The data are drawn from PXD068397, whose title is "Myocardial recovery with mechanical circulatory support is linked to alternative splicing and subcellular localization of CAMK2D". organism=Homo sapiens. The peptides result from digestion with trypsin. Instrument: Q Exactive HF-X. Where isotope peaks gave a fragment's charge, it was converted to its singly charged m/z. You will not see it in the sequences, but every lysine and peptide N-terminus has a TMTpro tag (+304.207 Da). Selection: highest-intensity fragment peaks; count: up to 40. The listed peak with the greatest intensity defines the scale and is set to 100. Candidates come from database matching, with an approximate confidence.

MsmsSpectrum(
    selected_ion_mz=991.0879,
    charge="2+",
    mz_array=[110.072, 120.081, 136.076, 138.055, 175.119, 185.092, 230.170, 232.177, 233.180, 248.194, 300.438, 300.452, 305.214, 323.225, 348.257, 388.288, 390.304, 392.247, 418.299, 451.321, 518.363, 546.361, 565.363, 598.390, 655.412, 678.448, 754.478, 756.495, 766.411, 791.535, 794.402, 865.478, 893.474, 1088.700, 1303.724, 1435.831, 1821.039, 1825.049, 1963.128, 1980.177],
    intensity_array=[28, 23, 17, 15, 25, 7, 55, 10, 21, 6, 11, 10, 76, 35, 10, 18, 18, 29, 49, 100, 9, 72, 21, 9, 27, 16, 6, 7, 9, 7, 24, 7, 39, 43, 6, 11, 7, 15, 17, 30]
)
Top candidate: SPSSMVPSILINK
How sure: 99%
Formula: C76[13C]14H155N17[15N]4O25S
Mass error: +1.9 ppm
Cleavages seen: 7 of 12
Source protein: Glutathione hydrolase 5 proenzyme (GGT5, P36269)
Taxon: Homo sapiens
Interpreted peaks:
451.321,y1
565.363,y2
678.448,y3
791.535,y4
1088.700,y7
392.247,b1
794.402,b5
893.474,b6
1303.724,b10
766.411,a5
865.478,a6
305.214,tag ion